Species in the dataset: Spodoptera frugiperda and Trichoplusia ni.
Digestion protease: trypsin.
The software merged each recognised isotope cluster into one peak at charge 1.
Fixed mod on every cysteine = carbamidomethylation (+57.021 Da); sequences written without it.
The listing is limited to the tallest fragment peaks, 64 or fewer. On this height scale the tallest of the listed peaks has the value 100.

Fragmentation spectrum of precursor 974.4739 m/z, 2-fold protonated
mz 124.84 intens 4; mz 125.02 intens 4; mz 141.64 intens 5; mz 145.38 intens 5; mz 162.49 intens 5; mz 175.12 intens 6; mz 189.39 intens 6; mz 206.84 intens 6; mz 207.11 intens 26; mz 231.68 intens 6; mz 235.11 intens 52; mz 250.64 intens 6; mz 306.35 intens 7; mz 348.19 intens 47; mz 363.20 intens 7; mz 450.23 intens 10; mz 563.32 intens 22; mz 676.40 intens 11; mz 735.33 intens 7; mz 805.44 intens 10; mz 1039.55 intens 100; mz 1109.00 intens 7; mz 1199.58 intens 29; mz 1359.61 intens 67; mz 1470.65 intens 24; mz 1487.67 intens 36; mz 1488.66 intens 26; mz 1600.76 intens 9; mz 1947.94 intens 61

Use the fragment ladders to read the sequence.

Taking the precursor at m/z 974.4739 with its charge of 2+, we get a neutral mass of 1946.933 Da.

The y series is read from the C-terminus and starts from water plus a proton (19.018):
y1 175.12: +156.10 = R
y3 363.20: +188.08 = a gap, perhaps G + M, or S + T
y4 450.23: +87.03 = S
y5 563.32: +113.09 = L/I
y6 676.40: +113.08 = L/I
y7 805.44: +129.04 = E
y9 1039.55: +234.11 = a gap, perhaps A + Y, or F + S, or H + P
y10 1199.58: +160.03 = C(+57.02)
y11 1359.61: +160.03 = C(+57.02)
y12 1487.67: +128.06 = Q
y13 1600.76: +113.09 = L/I
Difference between MH+ and the last y ion: 347.18 = a gap, left open

b series, reading in from the N-terminus, initial value a proton (1.007):
b2 235.11: +234.10 = a gap, perhaps A + Y, or F + S, or H + P
b3 348.19: +113.08 = L/I

Combined: <234.10>LLQCC<234.11>ELLS<188.08>R. These steps give only the mass of each gap. L is written for L/I.

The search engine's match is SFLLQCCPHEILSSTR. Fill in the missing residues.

234.10: SF, 234.100 by calculation
234.11: PH, 234.112 by calculation
188.08: ST, 188.080 by calculation
Its calculated mass is 1946.934 Da, and the precursor gives 1946.933.

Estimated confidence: 0.99
Peak identities: 175.12 y1; 207.11 a2; 235.11 b2; 348.19 b3; 363.20 y3; 450.23 y4; 563.32 y5; 676.40 y6; 735.33 y12-H2O^2; 805.44 y7; 1039.55 y9; 1199.58 y10; 1359.61 y11; 1470.65 y12-NH3; 1487.67 y12; 1600.76 y13; 1947.94 precursor